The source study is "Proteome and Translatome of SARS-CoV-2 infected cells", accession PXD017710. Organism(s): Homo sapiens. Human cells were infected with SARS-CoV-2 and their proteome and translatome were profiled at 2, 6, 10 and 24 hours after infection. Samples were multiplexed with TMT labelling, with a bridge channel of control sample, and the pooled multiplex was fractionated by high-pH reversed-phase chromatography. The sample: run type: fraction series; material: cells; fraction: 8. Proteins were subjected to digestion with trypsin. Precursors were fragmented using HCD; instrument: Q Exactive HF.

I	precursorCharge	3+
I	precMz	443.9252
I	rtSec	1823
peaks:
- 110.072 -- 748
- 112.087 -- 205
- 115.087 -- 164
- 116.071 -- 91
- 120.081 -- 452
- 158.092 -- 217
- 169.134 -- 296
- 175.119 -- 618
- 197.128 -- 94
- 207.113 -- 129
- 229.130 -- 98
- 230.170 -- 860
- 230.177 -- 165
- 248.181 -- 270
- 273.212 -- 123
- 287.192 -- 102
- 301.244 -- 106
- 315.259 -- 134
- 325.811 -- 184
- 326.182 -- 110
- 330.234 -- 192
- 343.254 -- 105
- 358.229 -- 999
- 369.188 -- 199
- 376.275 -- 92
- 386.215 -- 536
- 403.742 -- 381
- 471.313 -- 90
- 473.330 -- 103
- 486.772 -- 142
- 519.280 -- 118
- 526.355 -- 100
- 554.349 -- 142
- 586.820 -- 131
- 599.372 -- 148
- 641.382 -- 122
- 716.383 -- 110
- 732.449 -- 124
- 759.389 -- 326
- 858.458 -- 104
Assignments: [(175.119, "y1 +R"), (386.215, "y4 +PGG"), (486.772, "y9(2+)"), (287.192, "b1 +(+229.16)-G"), (358.229, "b2 +A"), (554.349, "b4 +PV"), (641.382, "b5 +S"), (158.092, "y1-17"), (369.188, "y4-17"), (759.389, "y7-17"), (858.458, "y8-17"), (330.234, "a2"), (526.355, "a4"), (169.134, "PV-28 internal"), (197.128, "PV internal"), (112.087, "imm. R-17"), (120.081, "imm. F"), (230.170, "whole tag")]
Top hit: (+229.16)-GAPVSFRPGGR - very strong
Chemical formula: C56[13C]4H97N18[15N]O15 | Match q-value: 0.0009 | From protein: Nucleolar MIF4G domain-containing protein 1 (NOM1, Q5C9Z4) | Neutral mass: 1328.754 Da